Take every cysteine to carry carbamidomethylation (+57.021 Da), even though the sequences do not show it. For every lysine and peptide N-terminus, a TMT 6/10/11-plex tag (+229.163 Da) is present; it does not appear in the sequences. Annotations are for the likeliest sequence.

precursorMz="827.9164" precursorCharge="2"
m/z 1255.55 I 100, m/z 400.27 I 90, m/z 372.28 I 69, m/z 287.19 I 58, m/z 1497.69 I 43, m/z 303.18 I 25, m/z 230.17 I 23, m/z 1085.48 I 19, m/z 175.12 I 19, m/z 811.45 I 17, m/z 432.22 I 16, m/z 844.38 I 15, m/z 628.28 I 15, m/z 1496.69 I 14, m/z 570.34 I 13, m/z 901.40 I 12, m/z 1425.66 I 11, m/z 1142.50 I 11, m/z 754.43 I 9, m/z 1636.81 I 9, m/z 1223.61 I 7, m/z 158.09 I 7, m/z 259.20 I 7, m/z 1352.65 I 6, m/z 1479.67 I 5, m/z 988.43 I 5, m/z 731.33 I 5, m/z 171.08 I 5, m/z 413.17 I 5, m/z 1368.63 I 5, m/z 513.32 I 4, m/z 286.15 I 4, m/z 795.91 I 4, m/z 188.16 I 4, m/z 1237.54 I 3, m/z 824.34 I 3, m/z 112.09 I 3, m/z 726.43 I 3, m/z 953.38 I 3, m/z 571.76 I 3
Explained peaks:
m/z 112.09: R-NH3 immonium
m/z 158.09: y1-NH3
m/z 171.08: internal P[+15.9949]G
m/z 175.12: y1
m/z 230.17: tag ion
m/z 259.20: a1
m/z 286.15: y3-NH3
m/z 287.19: b1
m/z 303.18: y3
m/z 372.28: a2
m/z 400.27: b2
m/z 413.17: internal P[+15.9949]P[+15.9949]GE
m/z 432.22: y4
m/z 513.32: b3
m/z 570.34: b4
m/z 571.76: y12++
m/z 628.28: y13++
m/z 726.43: a6
m/z 731.33: y7
m/z 754.43: b6
m/z 811.45: b7
m/z 844.38: y8
m/z 901.40: y9
m/z 988.43: y10
m/z 1085.48: y11
m/z 1142.50: y12
m/z 1223.61: b11
m/z 1237.54: y13-H2O
m/z 1255.55: y13
m/z 1352.65: b12
m/z 1368.63: y14
Top candidate: GLP[+15.9949]GPSGP[+15.9949]P[+15.9949]GEEGAR
Estimated confidence: likely, 75%
Not ruled out: none of these - unlikely, 25%

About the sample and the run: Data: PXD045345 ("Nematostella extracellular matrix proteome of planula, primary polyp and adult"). The specimen is from Nematostella vectensis. The sample: material: decellularized mesoglea (extracellular matrix). Peptides were produced with trypsin as the protease. Data were collected on Q Exactive.